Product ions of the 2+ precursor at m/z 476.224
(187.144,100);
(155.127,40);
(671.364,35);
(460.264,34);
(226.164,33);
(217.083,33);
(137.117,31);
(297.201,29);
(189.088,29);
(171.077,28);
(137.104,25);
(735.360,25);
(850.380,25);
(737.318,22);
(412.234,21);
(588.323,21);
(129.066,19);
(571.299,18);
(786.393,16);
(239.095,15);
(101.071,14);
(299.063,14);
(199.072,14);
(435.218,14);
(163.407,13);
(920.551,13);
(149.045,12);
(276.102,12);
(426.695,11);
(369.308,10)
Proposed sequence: TDM(ox)QYAAK(+8)
Confidence in the match: very high
PTMs: oxidation on M3 and a heavy SILAC label on K8
Chemical formula: C33[13C]6H62N8[15N]2O15S
Calculated mass: 950.4259 Da
Share of listed intensity explained: 56%
From protein: DnaJ homolog subfamily B member 14 (DNAJB14, Q8TBM8)
Location: 340-347
Organism: Homo sapiens
Order not shown by the fragments: none
Identified fragments:
| m/z | ion |
|---|---|
| 155.127 | y1 |
| 226.164 | y2 |
| 297.201 | y3 |
| 460.264 | y4 |
| 588.323 | y5 |
| 735.360 | y6 |
| 850.380 | y7 |
| 217.083 | b2 |
| 137.117 | y1-H2O |
| 571.299 | y5-NH3 |
| 671.364 | y6-CH4SO |
| 786.393 | y7-CH4SO |
| 199.072 | b2-H2O |
| 189.088 | a2 |
| 276.102 | int M(ox)Q |
| 101.071 | Q immonium |

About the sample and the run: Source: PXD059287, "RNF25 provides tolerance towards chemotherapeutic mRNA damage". Derived from Homo sapiens. Recorded for this sample: strain: HAP1; material: cells; dose: 5 µM; time: 4 hours; extract: diGly (ubiquitin remnant) peptide enrichment. The sample was digested using trypsin. The measurements used Q Exactive Plus as the mass spectrometer and HCD for fragmentation.